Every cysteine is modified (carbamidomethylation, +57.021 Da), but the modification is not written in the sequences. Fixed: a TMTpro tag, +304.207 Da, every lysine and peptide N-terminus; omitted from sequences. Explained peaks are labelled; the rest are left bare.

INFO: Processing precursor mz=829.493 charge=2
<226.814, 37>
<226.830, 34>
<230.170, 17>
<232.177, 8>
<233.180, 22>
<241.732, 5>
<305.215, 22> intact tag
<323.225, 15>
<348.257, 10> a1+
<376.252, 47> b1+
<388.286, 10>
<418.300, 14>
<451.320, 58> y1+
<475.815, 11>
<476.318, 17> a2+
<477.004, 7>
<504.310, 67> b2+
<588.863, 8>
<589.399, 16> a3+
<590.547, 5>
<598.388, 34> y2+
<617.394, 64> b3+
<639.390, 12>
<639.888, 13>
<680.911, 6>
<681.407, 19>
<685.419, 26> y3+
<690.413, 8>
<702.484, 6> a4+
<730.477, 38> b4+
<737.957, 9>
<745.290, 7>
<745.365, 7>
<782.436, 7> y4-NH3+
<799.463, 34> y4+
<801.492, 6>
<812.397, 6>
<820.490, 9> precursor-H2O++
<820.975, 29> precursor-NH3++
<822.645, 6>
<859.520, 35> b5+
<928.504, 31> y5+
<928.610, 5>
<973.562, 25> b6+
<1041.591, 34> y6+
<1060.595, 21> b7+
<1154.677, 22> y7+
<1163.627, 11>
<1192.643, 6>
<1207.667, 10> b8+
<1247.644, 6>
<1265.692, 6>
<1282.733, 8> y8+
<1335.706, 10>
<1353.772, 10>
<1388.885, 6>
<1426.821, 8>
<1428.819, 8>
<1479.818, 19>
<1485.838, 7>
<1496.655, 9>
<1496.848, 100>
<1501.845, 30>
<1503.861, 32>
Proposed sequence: AQLLENSFK
Confidence in the match: 0.99
Calculated mass: 1656.9696 Da; Share of listed intensity explained: 54%; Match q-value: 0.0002; Protein's organism: Bdellovibrio bacteriovorus; Order not fixed by the main ion series: none

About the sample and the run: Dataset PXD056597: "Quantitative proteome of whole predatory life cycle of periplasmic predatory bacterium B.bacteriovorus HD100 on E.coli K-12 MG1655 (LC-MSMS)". The sample was prepared from Bdellovibrio bacteriovorus HD100. Experimental condition: strain: HD100 and K-12 MG1655; material: cell pellet; genotype: wild type; medium: Ca/HEPES buffer. Digested with trypsin. Acquisition instrument: Orbitrap Fusion Lumos.